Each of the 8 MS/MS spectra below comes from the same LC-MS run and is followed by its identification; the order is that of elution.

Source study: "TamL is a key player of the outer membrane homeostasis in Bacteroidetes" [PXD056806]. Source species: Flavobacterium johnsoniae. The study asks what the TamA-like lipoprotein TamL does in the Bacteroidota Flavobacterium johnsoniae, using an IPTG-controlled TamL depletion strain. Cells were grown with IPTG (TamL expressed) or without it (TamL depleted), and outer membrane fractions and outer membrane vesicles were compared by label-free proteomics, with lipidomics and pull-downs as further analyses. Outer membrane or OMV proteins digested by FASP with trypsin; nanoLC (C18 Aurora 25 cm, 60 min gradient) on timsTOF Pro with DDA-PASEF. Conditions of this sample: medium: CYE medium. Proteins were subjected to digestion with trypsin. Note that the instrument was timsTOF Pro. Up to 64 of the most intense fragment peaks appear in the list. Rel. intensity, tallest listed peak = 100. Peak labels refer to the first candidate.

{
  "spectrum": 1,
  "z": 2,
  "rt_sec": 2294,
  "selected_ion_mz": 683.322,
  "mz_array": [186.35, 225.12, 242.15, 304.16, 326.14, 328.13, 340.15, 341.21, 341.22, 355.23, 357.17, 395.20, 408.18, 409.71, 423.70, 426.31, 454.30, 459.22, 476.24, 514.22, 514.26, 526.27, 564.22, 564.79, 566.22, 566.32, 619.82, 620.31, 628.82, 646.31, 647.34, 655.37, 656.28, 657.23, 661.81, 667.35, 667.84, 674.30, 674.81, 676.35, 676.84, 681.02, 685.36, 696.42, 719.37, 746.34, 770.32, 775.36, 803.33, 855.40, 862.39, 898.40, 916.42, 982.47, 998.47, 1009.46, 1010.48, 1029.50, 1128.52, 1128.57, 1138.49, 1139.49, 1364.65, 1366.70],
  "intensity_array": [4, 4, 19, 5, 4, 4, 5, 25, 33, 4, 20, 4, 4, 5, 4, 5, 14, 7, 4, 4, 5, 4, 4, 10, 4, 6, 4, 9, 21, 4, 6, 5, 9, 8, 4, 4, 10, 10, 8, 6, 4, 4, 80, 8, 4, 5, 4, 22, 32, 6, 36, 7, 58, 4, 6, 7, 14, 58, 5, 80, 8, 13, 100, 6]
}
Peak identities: 862.39 -> y7, 775.36 -> y6, 357.17 -> b3, 674.81 -> parent-NH3 2+, 1138.49 -> y9, 1009.46 -> y8, 304.16 -> y2, 340.15 -> b3-NH3, 514.26 -> y4-NH3, 646.31 -> y5
Proposed peptide: LNEFSEDINER (strong, 90%)
Modified residues: none | Backbone bonds with an ion: 6 of 10 | Observed mass: 1364.629 Da | Stretches of unproven order: L1-N2, D7-N9, E10-R11

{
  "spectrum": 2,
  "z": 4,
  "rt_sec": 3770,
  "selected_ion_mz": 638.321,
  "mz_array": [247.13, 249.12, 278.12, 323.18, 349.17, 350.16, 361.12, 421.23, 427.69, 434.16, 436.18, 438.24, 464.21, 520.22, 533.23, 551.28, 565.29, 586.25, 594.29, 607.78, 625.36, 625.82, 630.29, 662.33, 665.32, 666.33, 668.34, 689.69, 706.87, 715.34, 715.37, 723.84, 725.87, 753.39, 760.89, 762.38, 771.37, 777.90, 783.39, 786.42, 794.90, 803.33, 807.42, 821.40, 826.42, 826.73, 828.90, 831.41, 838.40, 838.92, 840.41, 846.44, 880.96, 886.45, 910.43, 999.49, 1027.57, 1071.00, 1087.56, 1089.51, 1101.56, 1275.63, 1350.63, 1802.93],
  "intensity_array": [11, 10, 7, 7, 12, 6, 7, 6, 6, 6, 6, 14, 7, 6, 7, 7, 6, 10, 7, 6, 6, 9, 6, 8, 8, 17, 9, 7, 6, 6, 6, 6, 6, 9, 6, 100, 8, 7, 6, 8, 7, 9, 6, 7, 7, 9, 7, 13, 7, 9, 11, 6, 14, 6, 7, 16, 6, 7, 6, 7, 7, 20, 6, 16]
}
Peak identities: 762.38 -> y7, 1275.63 -> parent 2+, 438.24 -> y8 2+, 665.32 -> y6, 786.42 -> b7, 594.29 -> y5, 838.40 -> b15 2+, 1101.56 -> y10, 551.28 -> y10 2+, 565.29 -> internal-PELPAG, 1087.56 -> y20 2+, 886.45 -> b16-NH3 2+
Proposed peptide: VNYGVRPDGTKDFPELPAGFDQK (strong, 90%)
Modified residues: none | Backbone bonds with an ion: 7 of 22 | Observed mass: 2549.255 Da | Stretches of unproven order: V1-Y3, G4-P7, D8-F13, P14-E15, G19-K23

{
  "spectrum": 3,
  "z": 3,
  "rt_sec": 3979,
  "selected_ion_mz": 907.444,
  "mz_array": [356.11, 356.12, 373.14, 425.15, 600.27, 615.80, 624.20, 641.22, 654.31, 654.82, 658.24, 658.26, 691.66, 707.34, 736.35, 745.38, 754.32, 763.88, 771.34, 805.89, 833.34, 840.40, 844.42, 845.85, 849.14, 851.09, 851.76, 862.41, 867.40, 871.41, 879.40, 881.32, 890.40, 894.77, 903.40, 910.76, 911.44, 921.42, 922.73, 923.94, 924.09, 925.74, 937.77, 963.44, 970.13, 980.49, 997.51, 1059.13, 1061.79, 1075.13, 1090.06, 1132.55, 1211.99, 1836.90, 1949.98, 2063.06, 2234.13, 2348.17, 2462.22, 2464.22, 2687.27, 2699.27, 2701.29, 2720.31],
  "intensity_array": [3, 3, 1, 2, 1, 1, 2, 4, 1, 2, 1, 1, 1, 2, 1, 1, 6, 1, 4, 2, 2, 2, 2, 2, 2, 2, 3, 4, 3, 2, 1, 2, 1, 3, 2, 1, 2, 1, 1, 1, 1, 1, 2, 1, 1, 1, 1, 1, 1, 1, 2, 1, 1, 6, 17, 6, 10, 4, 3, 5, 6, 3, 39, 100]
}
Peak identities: 2720.31 -> parent, 1949.98 -> y17, 2234.13 -> y20, 1836.90 -> y16, 2063.06 -> y18, 754.32 -> b8-NH3, 771.34 -> b8, 2348.17 -> y21, 641.22 -> b7-NH3, 862.41 -> y15 2+, 867.40 -> b9-NH3, 2462.22 -> y22, 356.12 -> b4-NH3, 980.49 -> b10-NH3, 997.51 -> b10
Proposed peptide: GNSNNGNILINSNNGEALKELYEDK (strong, 90%)
Modified residues: none | Backbone bonds with an ion: 7 of 24 | Observed mass: 2719.310 Da | Stretches of unproven order: G1-S3, G6-N7, N11-K25

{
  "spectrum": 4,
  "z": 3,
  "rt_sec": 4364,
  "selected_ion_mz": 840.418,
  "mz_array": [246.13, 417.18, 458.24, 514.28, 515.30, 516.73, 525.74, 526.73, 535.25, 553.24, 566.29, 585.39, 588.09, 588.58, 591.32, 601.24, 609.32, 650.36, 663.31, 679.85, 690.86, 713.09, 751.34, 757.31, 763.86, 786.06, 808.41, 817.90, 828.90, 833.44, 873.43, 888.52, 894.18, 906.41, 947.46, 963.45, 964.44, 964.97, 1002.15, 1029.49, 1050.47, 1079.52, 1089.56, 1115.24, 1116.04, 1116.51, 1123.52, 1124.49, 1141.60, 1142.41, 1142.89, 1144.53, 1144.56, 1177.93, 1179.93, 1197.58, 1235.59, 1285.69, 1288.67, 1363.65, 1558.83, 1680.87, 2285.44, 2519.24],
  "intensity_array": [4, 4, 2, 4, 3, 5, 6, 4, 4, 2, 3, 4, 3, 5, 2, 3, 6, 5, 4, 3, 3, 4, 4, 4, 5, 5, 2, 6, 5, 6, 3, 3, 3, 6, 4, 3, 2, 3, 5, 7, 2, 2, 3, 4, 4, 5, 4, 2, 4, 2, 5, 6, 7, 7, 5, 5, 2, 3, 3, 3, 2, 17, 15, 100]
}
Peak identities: 2519.24 -> parent, 1029.49 -> y20 2+, 817.90 -> y17 2+, 525.74 -> y11 2+, 906.41 -> y9, 786.06 -> y23 3+, 516.73 -> y11-H2O 2+, 964.97 -> y19 2+, 1363.65 -> y14, 690.86 -> b12-H2O 2+, 963.45 -> y10, 1050.47 -> y11, 591.32 -> b5
Proposed peptide: YKGLEFFGTIELASGGDKAGTDDK (strong, 90%)
Modified residues: none | Backbone bonds with an ion: 8 of 23 | Observed mass: 2518.232 Da | Stretches of unproven order: K2-L4, G8-I10, E11-A13, G16-K24

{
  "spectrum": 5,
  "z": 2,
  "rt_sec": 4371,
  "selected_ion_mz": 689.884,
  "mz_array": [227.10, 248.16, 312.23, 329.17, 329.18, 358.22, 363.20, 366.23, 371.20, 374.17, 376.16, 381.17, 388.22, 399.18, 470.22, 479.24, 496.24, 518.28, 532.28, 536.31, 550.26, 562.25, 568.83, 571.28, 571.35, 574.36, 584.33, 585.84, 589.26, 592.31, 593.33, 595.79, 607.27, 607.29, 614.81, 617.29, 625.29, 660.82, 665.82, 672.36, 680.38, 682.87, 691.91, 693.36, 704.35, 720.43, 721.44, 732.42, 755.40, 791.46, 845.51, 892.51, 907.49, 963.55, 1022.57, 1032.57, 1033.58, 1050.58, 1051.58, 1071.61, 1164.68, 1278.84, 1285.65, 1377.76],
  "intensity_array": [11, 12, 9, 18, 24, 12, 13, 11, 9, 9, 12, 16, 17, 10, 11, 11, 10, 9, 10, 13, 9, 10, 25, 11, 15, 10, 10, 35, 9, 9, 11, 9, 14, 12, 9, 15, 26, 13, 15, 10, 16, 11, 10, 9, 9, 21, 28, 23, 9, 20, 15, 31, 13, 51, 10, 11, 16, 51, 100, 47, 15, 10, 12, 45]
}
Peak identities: 963.55 -> y9, 1050.58 -> y10, 892.51 -> y8, 329.18 -> b3, 720.43 -> y6, 791.46 -> y7, 1032.57 -> y10-H2O, 470.22 -> b5-NH3, 571.28 -> b6-NH3, 399.18 -> b4-NH3
Proposed peptide: TNISATAFEIALK (strong, 90%)
Modified residues: none | Backbone bonds with an ion: 5 of 12 | Observed mass: 1377.753 Da | Stretches of unproven order: T1-I3, F8-K13

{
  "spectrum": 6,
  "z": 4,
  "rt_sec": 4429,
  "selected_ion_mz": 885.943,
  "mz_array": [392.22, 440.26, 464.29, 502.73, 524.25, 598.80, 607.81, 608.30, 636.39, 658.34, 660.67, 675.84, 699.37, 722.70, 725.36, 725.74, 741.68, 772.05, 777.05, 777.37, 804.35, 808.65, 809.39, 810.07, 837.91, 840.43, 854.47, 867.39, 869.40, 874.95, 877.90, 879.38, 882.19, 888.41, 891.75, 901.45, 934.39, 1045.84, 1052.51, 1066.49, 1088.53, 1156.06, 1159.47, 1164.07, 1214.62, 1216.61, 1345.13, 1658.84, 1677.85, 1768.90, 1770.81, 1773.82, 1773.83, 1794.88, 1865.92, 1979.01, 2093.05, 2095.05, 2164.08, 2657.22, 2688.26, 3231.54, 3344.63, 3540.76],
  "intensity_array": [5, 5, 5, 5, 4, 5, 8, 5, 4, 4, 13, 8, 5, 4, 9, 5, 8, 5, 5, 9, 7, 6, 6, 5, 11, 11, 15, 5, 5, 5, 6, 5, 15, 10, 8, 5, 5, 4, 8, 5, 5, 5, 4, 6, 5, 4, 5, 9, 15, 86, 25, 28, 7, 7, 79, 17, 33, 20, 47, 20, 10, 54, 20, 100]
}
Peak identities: 3540.76 -> parent, 1865.92 -> y16, 3231.54 -> y30, 2164.08 -> y19, 2093.05 -> y18, 3344.63 -> y31, 1979.01 -> y17, 854.47 -> b9, 840.43 -> y14 2+, 1794.88 -> y15, 1164.07 -> y20 2+, 808.65 -> y30 4+, 464.29 -> b5, 1214.62 -> b13, 810.07 -> y21 3+, 636.39 -> y5
Proposed peptide: VPIPGYVGASGDTYANLADMENRGVDIELGYRK (strong, 90%)
Modified residues: none | Backbone bonds with an ion: 13 of 32 | Observed mass: 3539.743 Da | Stretches of unproven order: V1-P2, P4-G5, Y6-A9, S10-D12, M20-E28, L29-K33

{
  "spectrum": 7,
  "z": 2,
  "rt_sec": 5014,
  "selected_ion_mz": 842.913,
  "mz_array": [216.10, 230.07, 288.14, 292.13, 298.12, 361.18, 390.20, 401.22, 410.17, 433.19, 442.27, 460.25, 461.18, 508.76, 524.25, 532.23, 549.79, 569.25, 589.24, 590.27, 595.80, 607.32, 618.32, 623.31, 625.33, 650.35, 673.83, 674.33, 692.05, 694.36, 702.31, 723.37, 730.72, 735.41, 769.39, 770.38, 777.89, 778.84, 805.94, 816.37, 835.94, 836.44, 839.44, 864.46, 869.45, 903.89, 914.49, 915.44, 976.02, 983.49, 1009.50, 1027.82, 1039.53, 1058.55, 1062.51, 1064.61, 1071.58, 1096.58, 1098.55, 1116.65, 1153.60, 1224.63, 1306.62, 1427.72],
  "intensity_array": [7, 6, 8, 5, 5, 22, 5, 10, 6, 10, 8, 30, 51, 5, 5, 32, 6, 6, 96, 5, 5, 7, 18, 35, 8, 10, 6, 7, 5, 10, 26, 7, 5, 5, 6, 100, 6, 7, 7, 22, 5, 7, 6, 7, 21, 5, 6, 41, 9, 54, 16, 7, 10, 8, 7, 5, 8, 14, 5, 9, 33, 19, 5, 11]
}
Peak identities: 770.38 -> y6, 589.24 -> b5, 983.49 -> y8, 461.18 -> b3, 915.44 -> b8, 623.31 -> y5, 1153.60 -> y10, 532.23 -> b4, 460.25 -> y4, 702.31 -> b6, 816.37 -> b7, 361.18 -> y3, 869.45 -> y7, 1224.63 -> y11, 1096.58 -> y9, 694.36 -> y12 2+, 433.19 -> a3, 1062.51 -> b9, 674.33 -> a6, 1306.62 -> b11-H2O, 292.13 -> internal-YAG, 298.12 -> b2
Proposed peptide: [-17.0265]-QWYAGLNVFYVGER (very strong, 99%)
Modified residues: cyclisation to pyroglutamate on the N-terminus | Backbone bonds with an ion: 10 of 13 | Observed mass: 1683.811 Da | Stretches of unproven order: Q1-W2, G12-R14

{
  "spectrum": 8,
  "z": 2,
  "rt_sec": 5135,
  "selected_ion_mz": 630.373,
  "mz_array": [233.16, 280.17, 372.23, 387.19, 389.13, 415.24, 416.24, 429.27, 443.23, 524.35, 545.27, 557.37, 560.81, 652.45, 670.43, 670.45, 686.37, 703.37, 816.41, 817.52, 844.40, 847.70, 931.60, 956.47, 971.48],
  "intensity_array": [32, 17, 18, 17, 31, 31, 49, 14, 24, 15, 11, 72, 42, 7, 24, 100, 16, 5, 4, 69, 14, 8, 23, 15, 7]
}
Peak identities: 670.45 -> y6, 557.37 -> y5, 817.52 -> y7, 415.24 -> a4, 443.23 -> b4
Proposed peptide: [-17.0265]-QAFLFLSPIIK (strong, 90%)
Modified residues: cyclisation to pyroglutamate on the N-terminus | Backbone bonds with an ion: 3 of 10 | Observed mass: 1258.731 Da | Stretches of unproven order: Q1-L4, S7-K11